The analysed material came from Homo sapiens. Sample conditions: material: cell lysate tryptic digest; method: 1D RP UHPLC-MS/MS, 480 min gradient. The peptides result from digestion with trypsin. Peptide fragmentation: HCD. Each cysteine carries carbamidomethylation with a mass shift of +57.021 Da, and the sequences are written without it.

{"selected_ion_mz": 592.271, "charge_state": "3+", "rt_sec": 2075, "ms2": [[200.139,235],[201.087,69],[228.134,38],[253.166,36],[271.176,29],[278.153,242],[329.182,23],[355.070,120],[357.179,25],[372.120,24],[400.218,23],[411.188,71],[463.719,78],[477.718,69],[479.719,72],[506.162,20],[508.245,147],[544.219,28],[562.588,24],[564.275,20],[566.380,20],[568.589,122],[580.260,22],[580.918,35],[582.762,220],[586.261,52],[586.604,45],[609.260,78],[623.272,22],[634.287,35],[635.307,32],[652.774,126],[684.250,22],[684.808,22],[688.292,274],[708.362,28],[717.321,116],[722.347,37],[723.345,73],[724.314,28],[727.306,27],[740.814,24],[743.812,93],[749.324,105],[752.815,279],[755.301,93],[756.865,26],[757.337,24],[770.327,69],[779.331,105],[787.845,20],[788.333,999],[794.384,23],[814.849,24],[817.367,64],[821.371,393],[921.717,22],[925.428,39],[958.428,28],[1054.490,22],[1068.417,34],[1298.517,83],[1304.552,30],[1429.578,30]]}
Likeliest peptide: AKAEASSGDHPTDTEMK (prob. 99%)
Elemental formula: C71H115N21O30S; Calculated mass: 1773.7839 Da; Share of listed intensity explained: 72%; Bond coverage: 14 of 16; Source protein: Peptidyl-prolyl cis-trans isomerase FKBP4 (FKBP4, Q02790); Observed mass: 1773.791 Da
Assigned peaks: b2 at 200.14 | AE internal at 201.09 | b3-H2O at 253.17 | b3 at 271.18 | y2 at 278.15 | KAE internal at 329.18 | b4 at 400.22 | y7(2+) at 411.19 | b10(2+) at 477.72 | y8(2+) at 479.72 | y4 at 508.25 | y16(3+) at 568.59 | precursor-H2O(3+) at 586.26 | y11(2+) at 609.26 | y5 at 623.27 | b13(2+) at 634.29 | y12(2+) at 652.77 | b14(2+) at 684.81 | y13(2+) at 688.29 | y6 at 724.31 | b15-NH3(2+) at 740.81 | y14-H2O(2+) at 743.81 | b15(2+) at 749.32 | y14(2+) at 752.82 | y15-H2O(2+) at 779.33 | y15(2+) at 788.33 | b16(2+) at 814.85 | b9 at 817.37 | y7 at 821.37 | y8 at 958.43 | y12 at 1304.55